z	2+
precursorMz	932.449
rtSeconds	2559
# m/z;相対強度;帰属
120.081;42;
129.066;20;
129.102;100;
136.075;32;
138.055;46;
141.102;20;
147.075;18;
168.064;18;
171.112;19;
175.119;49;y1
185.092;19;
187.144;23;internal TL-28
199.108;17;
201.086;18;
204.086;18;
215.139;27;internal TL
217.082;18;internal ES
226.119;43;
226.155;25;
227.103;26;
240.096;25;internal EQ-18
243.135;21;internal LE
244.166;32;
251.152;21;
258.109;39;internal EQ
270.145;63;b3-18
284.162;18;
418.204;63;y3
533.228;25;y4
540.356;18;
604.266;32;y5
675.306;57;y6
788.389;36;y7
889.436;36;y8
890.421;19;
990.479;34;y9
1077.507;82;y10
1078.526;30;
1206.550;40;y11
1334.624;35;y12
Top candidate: VSTLEQESTTLAADNER
Assignment confidence: very high
Molecular formula: C75H126N22O33; Intensity explained: 53%; Bonds covered: 11 of 16; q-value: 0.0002; Neutral mass: 1862.883 Da; Order taken from the database: V1-E5, N15-E16

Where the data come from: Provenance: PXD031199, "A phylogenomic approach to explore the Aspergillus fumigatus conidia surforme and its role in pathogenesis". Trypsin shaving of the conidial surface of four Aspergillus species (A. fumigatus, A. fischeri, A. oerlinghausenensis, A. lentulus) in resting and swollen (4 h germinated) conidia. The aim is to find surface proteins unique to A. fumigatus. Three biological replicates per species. Sample details: material: conidial surface peptides (trypsin shaving); medium: potato dextrose agar. The peptides come from proteins digested with trypsin. The peptides were measured on Q Exactive HF.